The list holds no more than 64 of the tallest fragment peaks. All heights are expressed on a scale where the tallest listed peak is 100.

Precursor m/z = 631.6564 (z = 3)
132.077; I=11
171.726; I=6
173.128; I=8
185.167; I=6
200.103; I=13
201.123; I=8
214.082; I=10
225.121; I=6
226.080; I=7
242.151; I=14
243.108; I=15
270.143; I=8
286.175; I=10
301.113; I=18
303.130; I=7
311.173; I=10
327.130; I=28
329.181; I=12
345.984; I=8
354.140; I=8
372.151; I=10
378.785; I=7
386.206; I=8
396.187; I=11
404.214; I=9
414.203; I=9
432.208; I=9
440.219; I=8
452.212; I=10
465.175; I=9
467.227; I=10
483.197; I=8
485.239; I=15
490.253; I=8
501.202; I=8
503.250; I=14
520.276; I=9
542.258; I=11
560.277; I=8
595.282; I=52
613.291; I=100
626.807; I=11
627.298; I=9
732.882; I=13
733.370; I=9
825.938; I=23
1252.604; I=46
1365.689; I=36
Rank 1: NQSVVISGESGAGKTETTK
Certainty: very likely
Mass error: -0.7 ppm | Cleavages seen: 5 of 18 | Order not fixed by the main ion series: N1-Q2, S3-V4, S7-E9, S10-K19
Fragment annotation:
132.077; I=11 <n/a>
171.726; I=6 <n/a>
173.128; I=8 <n/a>
185.167; I=6 <n/a>
200.103; I=13 <n/a>
201.123; I=8 <n/a>
214.082; I=10 <n/a>
225.121; I=6 <n/a>
226.080; I=7 <b(2)-17>
242.151; I=14 <n/a>
243.108; I=15 <b(2)>
270.143; I=8 <n/a>
286.175; I=10 <internal SVV>
301.113; I=18 <n/a>
303.130; I=7 <n/a>
311.173; I=10 <n/a>
327.130; I=28 <n/a>
329.181; I=12 <n/a>
345.984; I=8 <n/a>
354.140; I=8 <n/a>
372.151; I=10 <n/a>
378.785; I=7 <n/a>
386.206; I=8 <n/a>
396.187; I=11 <n/a>
404.214; I=9 <n/a>
414.203; I=9 <n/a>
432.208; I=9 <n/a>
440.219; I=8 <n/a>
452.212; I=10 <n/a>
465.175; I=9 <n/a>
467.227; I=10 <n/a>
483.197; I=8 <n/a>
485.239; I=15 <n/a>
490.253; I=8 <y(10)^2+>
501.202; I=8 <n/a>
503.250; I=14 <n/a>
520.276; I=9 <n/a>
542.258; I=11 <n/a>
560.277; I=8 <n/a>
595.282; I=52 <n/a>
613.291; I=100 <n/a>
626.807; I=11 <y(13)^2+>
627.298; I=9 <n/a>
732.882; I=13 <y(15)^2+>
733.370; I=9 <n/a>
825.938; I=23 <y(17)^2+>
1252.604; I=46 <y(13)>
1365.689; I=36 <y(14)>

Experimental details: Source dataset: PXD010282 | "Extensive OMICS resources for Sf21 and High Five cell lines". The study's record names Spodoptera frugiperda and Trichoplusia ni. Experimental condition: strain: High Five; material: cells; extract: tryptic peptides, high pH reversed-phase prefractionated; method: MaxQuant Andromeda peak list, HCD FTMS. The digest was prepared with trypsin. Fragment peaks have been charge-reduced to 1+ wherever their charge could be determined.